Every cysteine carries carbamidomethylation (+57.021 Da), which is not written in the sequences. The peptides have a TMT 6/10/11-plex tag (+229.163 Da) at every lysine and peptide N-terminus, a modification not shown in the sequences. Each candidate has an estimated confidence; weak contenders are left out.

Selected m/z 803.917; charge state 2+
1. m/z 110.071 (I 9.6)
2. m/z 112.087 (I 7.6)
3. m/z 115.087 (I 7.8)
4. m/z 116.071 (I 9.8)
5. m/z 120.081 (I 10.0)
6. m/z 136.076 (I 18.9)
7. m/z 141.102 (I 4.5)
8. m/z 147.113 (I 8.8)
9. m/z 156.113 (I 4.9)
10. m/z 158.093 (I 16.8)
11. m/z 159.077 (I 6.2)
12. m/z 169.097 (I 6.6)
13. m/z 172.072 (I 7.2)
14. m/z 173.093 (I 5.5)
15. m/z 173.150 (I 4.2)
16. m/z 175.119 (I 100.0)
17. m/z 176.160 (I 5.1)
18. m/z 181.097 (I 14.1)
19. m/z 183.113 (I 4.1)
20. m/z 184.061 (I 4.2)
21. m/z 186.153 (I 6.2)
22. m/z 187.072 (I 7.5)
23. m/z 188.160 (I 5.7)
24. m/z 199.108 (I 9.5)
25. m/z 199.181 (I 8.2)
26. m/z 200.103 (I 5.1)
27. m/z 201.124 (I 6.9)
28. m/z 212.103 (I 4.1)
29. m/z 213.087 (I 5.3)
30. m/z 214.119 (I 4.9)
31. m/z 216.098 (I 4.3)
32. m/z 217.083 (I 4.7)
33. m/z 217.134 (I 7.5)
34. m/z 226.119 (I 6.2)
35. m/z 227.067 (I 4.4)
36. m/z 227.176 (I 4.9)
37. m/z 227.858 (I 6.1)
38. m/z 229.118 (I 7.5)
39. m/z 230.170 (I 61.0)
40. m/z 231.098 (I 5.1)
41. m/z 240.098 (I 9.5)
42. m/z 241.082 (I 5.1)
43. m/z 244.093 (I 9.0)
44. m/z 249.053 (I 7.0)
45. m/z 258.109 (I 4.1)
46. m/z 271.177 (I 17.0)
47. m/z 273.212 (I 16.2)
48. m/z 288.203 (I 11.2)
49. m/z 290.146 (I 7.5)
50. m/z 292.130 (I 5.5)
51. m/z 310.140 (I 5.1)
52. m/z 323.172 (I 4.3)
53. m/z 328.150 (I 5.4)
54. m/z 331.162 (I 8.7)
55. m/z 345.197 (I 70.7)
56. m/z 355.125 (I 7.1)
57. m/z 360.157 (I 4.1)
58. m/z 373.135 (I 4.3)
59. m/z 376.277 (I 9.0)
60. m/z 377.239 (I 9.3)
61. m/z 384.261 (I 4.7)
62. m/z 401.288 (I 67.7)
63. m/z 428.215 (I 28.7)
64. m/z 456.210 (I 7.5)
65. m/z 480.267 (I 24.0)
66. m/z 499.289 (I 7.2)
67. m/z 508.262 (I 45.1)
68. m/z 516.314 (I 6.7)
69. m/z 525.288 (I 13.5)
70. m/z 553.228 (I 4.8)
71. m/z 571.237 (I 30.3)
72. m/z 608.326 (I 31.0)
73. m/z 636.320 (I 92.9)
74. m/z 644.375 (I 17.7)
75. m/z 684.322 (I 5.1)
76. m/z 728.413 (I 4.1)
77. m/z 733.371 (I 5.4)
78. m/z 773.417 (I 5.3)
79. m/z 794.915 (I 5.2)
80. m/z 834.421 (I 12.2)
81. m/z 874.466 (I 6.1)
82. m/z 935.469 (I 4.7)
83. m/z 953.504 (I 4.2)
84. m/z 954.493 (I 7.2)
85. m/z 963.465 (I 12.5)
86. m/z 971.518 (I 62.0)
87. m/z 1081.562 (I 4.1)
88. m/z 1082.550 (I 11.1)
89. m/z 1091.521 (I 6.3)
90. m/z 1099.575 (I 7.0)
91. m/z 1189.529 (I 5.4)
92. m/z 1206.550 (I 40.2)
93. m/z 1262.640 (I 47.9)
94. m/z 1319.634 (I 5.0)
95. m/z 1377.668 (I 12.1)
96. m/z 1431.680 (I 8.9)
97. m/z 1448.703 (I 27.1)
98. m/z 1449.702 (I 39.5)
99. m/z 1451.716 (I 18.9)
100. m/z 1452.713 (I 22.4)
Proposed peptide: DYQPTEQDILR (0.99)
Theoretical neutral mass: 1605.8201 Da
Backbone bonds with an ion: 10 of 10
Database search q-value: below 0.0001
Matched peaks:
175.119 y1
636.320 b3
345.197 b1
401.288 y3
971.518 y8
230.170 intact tag
1262.640 y10
508.262 b2
1206.550 b8
608.326 a3
571.237 int. PTEQD
480.267 a2
136.076 imm. Y
644.375 y5
271.177 y2-NH3
158.093 y1-NH3
181.097 int. PT-H2O
963.465 b6
834.421 b5
288.203 y2
1082.550 y9-NH3
199.108 int. PT
240.098 int. EQ-H2O
244.093 int. QD
199.181 int. IL-CO
112.087 imm. R-NH3
229.118 int. DI
456.210 int. QPTE
499.289 y4-NH3
954.493 y8-NH3
355.125 int. EQD-H2O
1099.575 y9
201.124 int. DI-CO
516.314 y4
1091.521 b7
226.119 int. QP
874.466 y7
292.130 int. YQ
733.371 b4
1189.529 b8-NH3
328.150 int. PTE
213.087 int. TE-H2O
773.417 y6
794.915 prec-H2O++
231.098 int. TE
684.322 int. PTEQDI
310.140 int. PTE-H2O
1319.634 b9
227.176 int. IL
935.469 a6
384.261 y3-NH3
216.098 int. QD-CO
373.135 int. EQD
953.504 y8-H2O
1081.562 y9-H2O
258.109 int. EQ

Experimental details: Species of origin: Drosophila melanogaster. For digestion, trypsin was used. Fragment ions were generated by HCD.